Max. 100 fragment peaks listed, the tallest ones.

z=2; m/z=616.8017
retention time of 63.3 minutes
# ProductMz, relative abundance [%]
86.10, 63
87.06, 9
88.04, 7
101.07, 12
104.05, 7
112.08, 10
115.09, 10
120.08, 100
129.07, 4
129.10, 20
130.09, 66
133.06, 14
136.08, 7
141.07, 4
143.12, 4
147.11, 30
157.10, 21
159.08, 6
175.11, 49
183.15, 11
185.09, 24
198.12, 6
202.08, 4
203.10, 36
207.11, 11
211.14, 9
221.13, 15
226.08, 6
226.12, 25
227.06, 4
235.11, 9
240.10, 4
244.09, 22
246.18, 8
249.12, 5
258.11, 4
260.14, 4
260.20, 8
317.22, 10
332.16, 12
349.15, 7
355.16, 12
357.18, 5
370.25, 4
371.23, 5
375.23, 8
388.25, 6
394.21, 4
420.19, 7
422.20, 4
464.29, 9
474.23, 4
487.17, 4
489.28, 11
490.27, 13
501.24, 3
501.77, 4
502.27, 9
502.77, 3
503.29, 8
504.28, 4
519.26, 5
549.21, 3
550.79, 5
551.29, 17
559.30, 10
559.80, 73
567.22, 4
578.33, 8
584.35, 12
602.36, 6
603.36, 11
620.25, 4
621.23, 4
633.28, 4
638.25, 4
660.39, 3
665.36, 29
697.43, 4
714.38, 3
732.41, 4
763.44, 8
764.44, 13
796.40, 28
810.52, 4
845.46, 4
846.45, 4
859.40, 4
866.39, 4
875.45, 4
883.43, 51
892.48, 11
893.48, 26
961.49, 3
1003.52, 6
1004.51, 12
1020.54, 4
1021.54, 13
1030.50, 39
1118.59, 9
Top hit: TTFSMSNFAVK (99%)
Modifications: none
Precursor error: -1.5 ppm
Bond coverage: 9 of 10
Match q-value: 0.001
From protein: Exo-1,4-beta glucosidase (PBR_0352, D8DY03)
Position in protein: 647-657
Specificity: one end was not made by the enzyme
Marked peaks: 87.06 (N immonium) | 104.05 (M immonium) | 120.08 (F immonium) | 129.10 (y1-H2O) | 130.09 (y1-NH3) | 147.11 (y1) | 175.11 (a2) | 185.09 (b2-H2O) | 203.10 (b2) | 246.18 (y2) | 317.22 (y3) | 332.16 (b3-H2O) | 349.15 (SNF internal) | 464.29 (y4) | 578.33 (y5) | 665.36 (y6) | 796.40 (y7) | 883.43 (y8) | 1030.50 (y9)

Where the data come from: Species: Segatella baroniae B14. Experimental condition: strain: B14; material: cells; medium: M2-B. Protease: trypsin. Note that the data were acquired on Q Exactive HF with HCD fragmentation.